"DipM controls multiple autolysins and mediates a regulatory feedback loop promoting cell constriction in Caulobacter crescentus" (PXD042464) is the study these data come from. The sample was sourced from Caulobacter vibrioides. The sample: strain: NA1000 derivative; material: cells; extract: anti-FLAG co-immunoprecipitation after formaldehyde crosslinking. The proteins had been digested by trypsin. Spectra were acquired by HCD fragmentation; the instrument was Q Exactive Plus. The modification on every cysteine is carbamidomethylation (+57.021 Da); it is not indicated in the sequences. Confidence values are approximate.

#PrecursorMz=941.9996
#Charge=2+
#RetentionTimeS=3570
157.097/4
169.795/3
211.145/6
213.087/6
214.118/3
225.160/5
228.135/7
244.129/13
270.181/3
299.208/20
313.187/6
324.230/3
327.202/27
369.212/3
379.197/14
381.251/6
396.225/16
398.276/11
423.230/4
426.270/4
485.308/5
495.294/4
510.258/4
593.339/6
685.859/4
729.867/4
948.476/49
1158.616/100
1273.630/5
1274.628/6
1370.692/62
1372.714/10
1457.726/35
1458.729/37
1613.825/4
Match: VGIGVSPDPLPEEGLFTR (confidence 99%)
Mods: none
Backbone bonds with an ion: 10 of 17
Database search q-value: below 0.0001
From protein: Aminopeptidase (CCNA_02933, A0A0H3CBT6)
Neutral mass: 1881.985 Da
Order not shown by the fragments: V1-G2, P9-L10, P11-E13, G14-L15, F16-R18
Ions assigned: y10 (1158.616) | y12 (1370.692) | y8 (948.476) | y13 isotope (1458.729) | y13 (1457.726) | b4 (327.202) | a4 (299.208) | internal GVS (244.129) | a5 (398.276) | internal GIG (228.135) | internal PL (211.145) | y5 (593.339) | y11 isotope (1274.628) | internal PD (213.087) | y11 (1273.630) | y3 (423.230) | y15 (1613.825) | b2 (157.097) | b5 (426.270) | b6-H2O (495.294) | b3 (270.181)